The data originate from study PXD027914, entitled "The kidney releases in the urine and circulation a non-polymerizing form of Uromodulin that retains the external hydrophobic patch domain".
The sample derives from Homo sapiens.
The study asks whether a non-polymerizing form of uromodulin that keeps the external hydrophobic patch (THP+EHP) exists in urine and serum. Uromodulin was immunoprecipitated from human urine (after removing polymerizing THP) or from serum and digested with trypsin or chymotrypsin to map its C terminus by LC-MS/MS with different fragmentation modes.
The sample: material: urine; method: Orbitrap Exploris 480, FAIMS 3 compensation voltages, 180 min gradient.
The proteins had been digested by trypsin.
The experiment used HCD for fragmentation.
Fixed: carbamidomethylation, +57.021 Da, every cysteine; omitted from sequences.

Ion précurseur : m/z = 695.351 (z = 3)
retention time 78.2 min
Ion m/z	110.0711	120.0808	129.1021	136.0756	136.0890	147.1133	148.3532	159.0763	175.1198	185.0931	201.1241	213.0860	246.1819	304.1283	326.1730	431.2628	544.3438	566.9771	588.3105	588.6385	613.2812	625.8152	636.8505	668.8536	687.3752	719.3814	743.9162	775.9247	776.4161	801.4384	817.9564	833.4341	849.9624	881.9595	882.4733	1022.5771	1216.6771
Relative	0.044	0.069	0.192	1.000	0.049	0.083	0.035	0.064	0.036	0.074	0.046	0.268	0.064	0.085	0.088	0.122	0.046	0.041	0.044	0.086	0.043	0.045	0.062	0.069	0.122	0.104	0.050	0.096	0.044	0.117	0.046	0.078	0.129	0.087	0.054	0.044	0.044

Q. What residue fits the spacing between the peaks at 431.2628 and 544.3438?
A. The residue mass of leucine or isoleucine (L/I) is 113.0841, which matches the gap of 113.0810.

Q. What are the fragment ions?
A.
  147.1133 y1
  246.1819 y2
  431.2628 y4
  544.3438 y5
  668.8536 y12(2+)
  719.3814 y13(2+)
  775.9247 y14(2+)
  833.4341 y15(2+)
  881.9595 y16(2+)
  588.3105 y16(3+)
  159.0763 b2
  129.1021 y1-H2O
  636.8505 y12-CH4SO(2+)
  687.3752 y13-CH4SO(2+)
  743.9162 y14-CH4SO(2+)
  801.4384 y15-CH4SO(2+)
  849.9624 y16-CH4SO(2+)
  304.1283 b3-H2O
  185.0931 PD-CO internal
  213.0860 PD internal
  326.1730 PDI internal
  613.2812 PDITGE internal
  136.0756 imm. Y

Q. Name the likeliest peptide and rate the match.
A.
  ASYPDITGEKAM(ox)M(ox)LLGQVK [0.99]